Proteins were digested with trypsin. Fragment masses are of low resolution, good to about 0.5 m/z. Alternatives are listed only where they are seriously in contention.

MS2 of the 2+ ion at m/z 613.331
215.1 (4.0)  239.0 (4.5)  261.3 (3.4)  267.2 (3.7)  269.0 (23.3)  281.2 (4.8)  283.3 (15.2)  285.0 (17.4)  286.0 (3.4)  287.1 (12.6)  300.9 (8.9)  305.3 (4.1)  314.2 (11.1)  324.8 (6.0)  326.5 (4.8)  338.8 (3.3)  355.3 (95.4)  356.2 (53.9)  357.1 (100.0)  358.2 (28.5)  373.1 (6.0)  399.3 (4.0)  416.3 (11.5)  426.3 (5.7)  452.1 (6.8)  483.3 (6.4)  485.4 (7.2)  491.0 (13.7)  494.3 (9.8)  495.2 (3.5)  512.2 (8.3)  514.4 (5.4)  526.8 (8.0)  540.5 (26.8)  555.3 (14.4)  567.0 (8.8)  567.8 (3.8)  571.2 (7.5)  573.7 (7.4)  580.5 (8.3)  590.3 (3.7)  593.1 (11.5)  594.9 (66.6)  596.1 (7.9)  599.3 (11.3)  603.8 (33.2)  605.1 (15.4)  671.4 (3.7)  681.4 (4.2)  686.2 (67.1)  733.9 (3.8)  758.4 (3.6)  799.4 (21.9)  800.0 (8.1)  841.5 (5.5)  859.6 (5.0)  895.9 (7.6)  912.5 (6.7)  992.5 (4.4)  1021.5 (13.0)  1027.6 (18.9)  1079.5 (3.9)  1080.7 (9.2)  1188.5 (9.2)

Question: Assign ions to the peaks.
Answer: y3+ at 305.3, y4+ at 452.1, y5+ at 599.3, y6+ at 686.2, y7+ at 799.4, y8+ at 912.5, y9+ at 1027.6, y9++ at 514.4, b3+ at 314.2, b5+ at 540.5, b9+ at 992.5, b10+ at 1079.5, a4+ at 399.3, precursor-H2O++ at 603.8

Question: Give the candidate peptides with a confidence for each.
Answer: VVDLISFM[+15.9949]ASK
Assignment confidence: 0.99
Alternative assignments: -

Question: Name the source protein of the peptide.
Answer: Glyceraldehyde-3-phosphate dehydrogenase (M408DRAFT_18364, A0A0C3AAA3), residues 331 to 341.

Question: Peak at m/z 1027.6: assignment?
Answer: The annotation at m/z 1027.6 is y9+, which stands for the last 9 residues (DLISFMASK), charge 1+.